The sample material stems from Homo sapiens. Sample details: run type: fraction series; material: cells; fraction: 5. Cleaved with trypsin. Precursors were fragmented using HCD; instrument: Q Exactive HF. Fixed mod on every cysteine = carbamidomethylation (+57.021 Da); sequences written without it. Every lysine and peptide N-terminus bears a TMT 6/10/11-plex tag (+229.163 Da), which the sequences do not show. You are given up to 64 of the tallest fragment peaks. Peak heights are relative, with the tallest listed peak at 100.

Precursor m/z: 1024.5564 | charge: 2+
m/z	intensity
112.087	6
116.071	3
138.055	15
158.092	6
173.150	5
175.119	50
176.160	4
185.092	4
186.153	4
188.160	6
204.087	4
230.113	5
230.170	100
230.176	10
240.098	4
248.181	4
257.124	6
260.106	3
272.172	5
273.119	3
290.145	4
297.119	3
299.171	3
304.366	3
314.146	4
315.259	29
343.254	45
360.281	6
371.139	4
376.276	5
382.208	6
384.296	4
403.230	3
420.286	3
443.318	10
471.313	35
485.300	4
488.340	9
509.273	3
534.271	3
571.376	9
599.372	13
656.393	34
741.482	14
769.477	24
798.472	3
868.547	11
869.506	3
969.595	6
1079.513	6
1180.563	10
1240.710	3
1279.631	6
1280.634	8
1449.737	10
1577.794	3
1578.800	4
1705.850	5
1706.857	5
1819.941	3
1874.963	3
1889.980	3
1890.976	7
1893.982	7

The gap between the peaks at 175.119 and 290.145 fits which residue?
Taking the difference yields 115.026, in agreement with aspartate (D), residue mass 115.027.

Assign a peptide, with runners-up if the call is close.
LQQGIVTSTTQQMIDR
Confidence in the match: confident, 99%
Also possible: nothing close

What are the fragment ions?
175.12 [y1 +R] | 290.15 [y2 +D] | 403.23 [y3 +I] | 534.27 [y4 +M] | 1079.51 [y9] | 1180.56 [y10 +T] | 1279.63 [y11 +V] | 1449.74 [y13 +GI] | 1577.79 [y14 +Q] | 1705.85 [y15 +Q] | 343.25 [b1 +L] | 471.31 [b2 +Q] | 599.37 [b3 +Q] | 656.39 [b4 +G] | 769.48 [b5 +I] | 868.55 [b6 +V] | 969.60 [b7 +T] | 158.09 [y1-NH3] | 273.12 [y2-NH3] | 1240.71 [b10-H2O] | 315.26 [a1] | 443.32 [a2] | 571.38 [a3] | 741.48 [a5] | 230.11 [int(TQ)] | 257.12 [int(QQ)] | 260.11 [int(QM)] | 299.17 [int(QGI)] | 314.15 [int(QQG)] | 112.09 [imm. R-NH3] | 230.17 [tag ion] | 1280.63 [y11 M+1] | 1578.80 [y14 M+1] | 1706.86 [y15 M+1]

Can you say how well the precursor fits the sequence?
From the calculated m/z, 1024.5540, an error of +2.3 ppm follows.

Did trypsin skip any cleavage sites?
Zero.